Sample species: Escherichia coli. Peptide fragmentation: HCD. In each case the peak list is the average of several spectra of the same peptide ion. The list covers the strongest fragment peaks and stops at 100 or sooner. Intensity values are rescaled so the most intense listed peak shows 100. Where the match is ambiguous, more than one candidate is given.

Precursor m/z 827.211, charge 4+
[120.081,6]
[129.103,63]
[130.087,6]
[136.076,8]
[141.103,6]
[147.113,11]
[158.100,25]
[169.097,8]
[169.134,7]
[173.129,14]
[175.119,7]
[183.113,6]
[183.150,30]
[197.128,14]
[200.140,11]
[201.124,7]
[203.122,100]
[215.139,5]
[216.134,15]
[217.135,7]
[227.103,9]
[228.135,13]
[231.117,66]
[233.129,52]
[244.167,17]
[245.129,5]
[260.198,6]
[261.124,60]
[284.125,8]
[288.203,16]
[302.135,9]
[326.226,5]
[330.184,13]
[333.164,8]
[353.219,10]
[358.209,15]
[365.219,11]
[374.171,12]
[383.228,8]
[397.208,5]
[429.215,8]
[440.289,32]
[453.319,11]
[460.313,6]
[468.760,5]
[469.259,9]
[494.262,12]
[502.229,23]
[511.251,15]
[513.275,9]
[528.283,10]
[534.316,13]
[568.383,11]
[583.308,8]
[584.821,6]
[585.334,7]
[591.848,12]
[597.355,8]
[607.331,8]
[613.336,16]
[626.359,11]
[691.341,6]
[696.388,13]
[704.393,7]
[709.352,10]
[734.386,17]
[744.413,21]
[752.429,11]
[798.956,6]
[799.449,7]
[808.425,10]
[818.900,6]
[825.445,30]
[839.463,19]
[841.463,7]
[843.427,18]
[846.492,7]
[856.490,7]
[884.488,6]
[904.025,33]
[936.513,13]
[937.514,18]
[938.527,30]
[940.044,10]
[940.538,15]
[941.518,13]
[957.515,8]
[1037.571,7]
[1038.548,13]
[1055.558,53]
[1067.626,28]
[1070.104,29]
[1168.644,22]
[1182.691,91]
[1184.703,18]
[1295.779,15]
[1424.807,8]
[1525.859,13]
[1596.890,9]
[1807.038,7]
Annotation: 244.167 y2+ | 440.289 y4+ | 568.383 y5+ | 1182.691 y10+ | 591.848 y10++ | 1295.779 y11+ | 1424.807 y12+ | 1525.859 y13+ | 1807.038 y16+ | 904.025 y16++ | 231.117 b2+ | 330.184 b3+ | 884.488 b8+ | 941.518 b9+ | 1055.558 b10+ | 528.283 b10++ | 1168.644 b11+ | 584.821 b11++ | 1067.626 y9-H2O+ | 534.316 y9-H2O++ | 704.393 y12-NH3++ | 203.122 a2+ | 856.490 a8+ | 284.125 internal-ATE-H2O | 302.135 internal-ATE | 353.219 internal-APIA | 358.209 internal-IPF | 374.171 internal-PFE | 383.228 internal-PIAT | 397.208 internal-PELG | 429.215 internal-PYAP | 453.319 internal-KPVK | 502.229 internal-PFEQ | 511.251 internal-PELGN | 613.336 internal-PYAPIA | 120.081 F immonium | 136.076 Y immonium
Peptide: MVVSKPELGNIPYAPIATEIPFEQIKPVKP [0.99]
Modified residues: none | Molecular formula: C155H249N35O42S | Explained intensity: 46% | Protein: Nickel-binding periplasmic protein (nikA, P33590) | Taxon: Escherichia coli